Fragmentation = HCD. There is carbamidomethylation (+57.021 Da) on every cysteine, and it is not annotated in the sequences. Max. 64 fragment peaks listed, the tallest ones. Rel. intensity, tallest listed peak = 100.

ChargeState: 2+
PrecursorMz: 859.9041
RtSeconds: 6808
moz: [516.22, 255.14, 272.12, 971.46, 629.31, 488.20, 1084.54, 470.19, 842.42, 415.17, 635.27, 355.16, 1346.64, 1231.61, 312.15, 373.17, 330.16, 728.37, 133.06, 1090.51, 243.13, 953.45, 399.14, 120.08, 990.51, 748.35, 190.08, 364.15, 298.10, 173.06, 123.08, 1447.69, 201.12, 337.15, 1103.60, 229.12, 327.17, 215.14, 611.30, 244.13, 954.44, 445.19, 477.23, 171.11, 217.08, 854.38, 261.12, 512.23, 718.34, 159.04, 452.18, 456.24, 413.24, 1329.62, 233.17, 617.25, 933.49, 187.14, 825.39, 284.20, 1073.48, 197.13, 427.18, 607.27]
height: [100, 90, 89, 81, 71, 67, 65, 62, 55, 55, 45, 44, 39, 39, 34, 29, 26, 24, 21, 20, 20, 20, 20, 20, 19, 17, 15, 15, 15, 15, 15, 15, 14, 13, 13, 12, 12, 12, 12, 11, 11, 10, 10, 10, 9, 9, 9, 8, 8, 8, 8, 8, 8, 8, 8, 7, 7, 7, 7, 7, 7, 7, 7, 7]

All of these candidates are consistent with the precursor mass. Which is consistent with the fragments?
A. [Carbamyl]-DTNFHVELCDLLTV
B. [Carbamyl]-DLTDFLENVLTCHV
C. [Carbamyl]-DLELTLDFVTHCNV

The answer is [Carbamyl]-DLTDFLENVLTCHV, option B. Number of matched b and y ions: 1 for A, 18 for B and 4 for C.

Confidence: high
What each peak is: {"y4": 516.22, "y2": 255.14, "b2": 272.12, "y8": 971.46, "y5": 629.31, "b4": 488.20, "y9": 1084.54, "b4-H2O": 470.19, "y7": 842.42, "y3": 415.17, "b5": 635.27, "b3-H2O": 355.16, "y11": 1346.64, "y10": 1231.61, "LTD-H2O internal": 312.15, "b3": 373.17, "LTD internal": 330.16, "y6": 728.37, "b9": 1090.51, "LE internal": 243.13, "y8-H2O": 953.45, "TCH internal": 399.14, "immonium F": 120.08, "b6": 748.35, "TDF internal": 364.15, "CH internal": 298.10, "y12": 1447.69, "LT internal": 215.14, "y5-H2O": 611.30, "a2": 244.13, "y8-NH3": 954.44, "y8-H2O 2+": 477.23, "TD internal": 217.08, "LTCH internal": 512.23, "b1": 159.04, "LENV internal": 456.24, "y11-NH3": 1329.62, "b5-H2O": 617.25, "LT-CO internal": 187.14, "y7-NH3": 825.39, "b9-NH3": 1073.48, "LT-H2O internal": 197.13, "a5": 607.27}